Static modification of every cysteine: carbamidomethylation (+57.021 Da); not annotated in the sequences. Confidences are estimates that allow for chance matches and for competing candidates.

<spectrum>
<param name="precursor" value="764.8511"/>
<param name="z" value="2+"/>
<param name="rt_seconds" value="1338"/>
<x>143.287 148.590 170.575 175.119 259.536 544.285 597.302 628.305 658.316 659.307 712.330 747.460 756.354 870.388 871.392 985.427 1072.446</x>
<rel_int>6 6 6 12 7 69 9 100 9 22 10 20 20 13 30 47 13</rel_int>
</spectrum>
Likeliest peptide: GTDVREPDDSPQGR 0.90
Mods: none; Molecular formula: C60H97N21O26; Theoretical neutral mass: 1527.6914 Da; Precursor error: -2.4 ppm; Explained intensity: 79%; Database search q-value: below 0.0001; Neutral mass: 1527.688 Da; Order taken from the database: G1-D3, V4-E6, P7-D8, P11-G13
Annotation:
175.119 y1
544.285 y5
659.307 y6
871.392 y8
628.305 y11(2+)
658.316 b6
870.388 b8
985.427 b9
1072.446 b10

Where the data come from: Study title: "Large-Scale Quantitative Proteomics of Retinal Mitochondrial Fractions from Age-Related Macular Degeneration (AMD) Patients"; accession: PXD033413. Biological source: Homo sapiens. Digestion protease: trypsin. The spectra were recorded on Orbitrap Fusion Lumos.